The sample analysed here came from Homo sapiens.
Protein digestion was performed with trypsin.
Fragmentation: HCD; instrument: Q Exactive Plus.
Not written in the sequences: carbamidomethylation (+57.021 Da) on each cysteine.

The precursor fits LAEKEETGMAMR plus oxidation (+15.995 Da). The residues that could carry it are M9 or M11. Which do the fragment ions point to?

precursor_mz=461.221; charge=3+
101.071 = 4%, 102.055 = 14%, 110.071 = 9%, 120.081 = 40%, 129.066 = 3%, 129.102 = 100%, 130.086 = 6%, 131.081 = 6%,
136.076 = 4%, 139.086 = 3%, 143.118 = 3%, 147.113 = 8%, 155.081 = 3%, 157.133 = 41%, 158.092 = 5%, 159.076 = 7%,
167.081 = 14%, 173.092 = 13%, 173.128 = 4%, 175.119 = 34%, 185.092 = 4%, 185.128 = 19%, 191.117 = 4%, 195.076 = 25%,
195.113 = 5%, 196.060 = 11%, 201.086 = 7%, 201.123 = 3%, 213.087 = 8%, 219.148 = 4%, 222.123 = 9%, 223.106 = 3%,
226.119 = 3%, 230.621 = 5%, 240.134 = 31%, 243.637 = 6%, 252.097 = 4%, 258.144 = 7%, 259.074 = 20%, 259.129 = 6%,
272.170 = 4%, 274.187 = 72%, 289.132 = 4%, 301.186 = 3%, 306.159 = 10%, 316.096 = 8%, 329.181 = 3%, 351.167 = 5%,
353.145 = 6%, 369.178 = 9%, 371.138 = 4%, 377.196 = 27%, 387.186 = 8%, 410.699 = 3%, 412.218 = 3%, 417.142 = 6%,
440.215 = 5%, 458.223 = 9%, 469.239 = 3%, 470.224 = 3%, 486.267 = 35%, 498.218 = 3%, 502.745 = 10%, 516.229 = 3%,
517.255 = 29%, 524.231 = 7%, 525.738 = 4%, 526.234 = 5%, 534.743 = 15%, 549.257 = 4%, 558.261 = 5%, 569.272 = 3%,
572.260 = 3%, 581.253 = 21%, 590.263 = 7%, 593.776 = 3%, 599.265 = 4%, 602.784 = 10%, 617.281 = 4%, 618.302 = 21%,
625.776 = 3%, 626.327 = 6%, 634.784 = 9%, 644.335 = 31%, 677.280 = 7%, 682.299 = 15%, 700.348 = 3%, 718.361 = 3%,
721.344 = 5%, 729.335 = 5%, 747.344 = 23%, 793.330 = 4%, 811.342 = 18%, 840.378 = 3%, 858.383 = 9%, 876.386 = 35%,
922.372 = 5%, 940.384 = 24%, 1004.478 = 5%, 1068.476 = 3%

The fragment evidence, y2 at 306.159 and y3 at 377.196, agrees with M9 but not with M11. The answer is M9, corresponding to LAEKEETGM(ox)AMR.

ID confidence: almost certain
Assignments: {"102.06": "imm(E)", "157.13": "a2", "158.09": "y1-NH3", "175.12": "y1", "185.13": "b2", "289.13": "y2-NH3", "306.16": "y2", "329.18": "internal AEK", "369.18": "internal EKE-H2O", "377.20": "y3", "387.19": "internal EKE", "458.22": "internal AEKE", "502.75": "y9-CH4SO++", "516.23": "internal EKEE", "517.26": "y5-CH4SO", "524.23": "y4", "525.74": "y9-H2O++", "526.23": "y9-NH3++", "534.74": "y9++", "581.25": "y5", "590.26": "y10-H2O++", "599.27": "y10++", "602.78": "y11-CH4SO++", "618.30": "y6-CH4SO", "625.78": "y11-H2O++", "634.78": "y11++", "682.30": "y6", "700.35": "b6", "747.34": "y7-CH4SO", "793.33": "y7-H2O", "811.34": "y7", "876.39": "y8-CH4SO", "922.37": "y8-H2O", "940.38": "y8", "1004.48": "y9-CH4SO", "1068.48": "y9"}